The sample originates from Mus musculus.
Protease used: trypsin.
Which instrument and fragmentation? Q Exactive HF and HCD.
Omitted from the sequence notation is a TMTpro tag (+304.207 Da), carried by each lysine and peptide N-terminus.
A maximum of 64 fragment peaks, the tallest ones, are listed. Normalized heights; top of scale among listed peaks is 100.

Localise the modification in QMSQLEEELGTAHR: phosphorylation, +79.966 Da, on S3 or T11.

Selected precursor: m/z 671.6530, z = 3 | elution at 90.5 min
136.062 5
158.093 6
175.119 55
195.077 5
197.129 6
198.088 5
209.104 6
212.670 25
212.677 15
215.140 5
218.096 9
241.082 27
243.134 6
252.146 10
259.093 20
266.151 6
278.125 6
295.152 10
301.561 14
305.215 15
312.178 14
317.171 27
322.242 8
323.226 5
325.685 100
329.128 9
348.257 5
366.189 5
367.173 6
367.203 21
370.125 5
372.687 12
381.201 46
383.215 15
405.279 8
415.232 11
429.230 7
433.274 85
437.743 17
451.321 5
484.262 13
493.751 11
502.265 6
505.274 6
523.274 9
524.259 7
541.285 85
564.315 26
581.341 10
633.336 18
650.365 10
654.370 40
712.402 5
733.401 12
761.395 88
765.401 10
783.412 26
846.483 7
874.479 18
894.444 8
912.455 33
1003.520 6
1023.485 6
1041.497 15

The modified residue is S3: QMS[Phospho]QLEEELGTAHR. Putting the modification on S3 matches y5 at 541.285, y6 at 654.370 and y8 at 912.455; putting it on T11 does not.

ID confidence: 0.99
Peak identities:
mz,ion
158.093,y1-NH3
175.119,y1
209.104,internal AH
215.140,internal LE-CO
241.082,internal EE-H2O
243.134,internal LE
259.093,internal EE
295.152,y2-NH3
305.215,tag ion
312.178,y2
366.189,y3-NH3
367.173,internal GTAH
383.215,y3
405.279,a1
433.274,b1
484.262,y4
523.274,y5-H2O
524.259,y5-NH3
541.285,y5
564.315,b2
633.336,b3-H3PO4
654.370,y6
761.395,b4-H3PO4
765.401,y7-H2O
783.412,y7
874.479,b5-H3PO4
894.444,y8-H2O
912.455,y8
1003.520,b6-H3PO4
1023.485,y9-H2O
1041.497,y9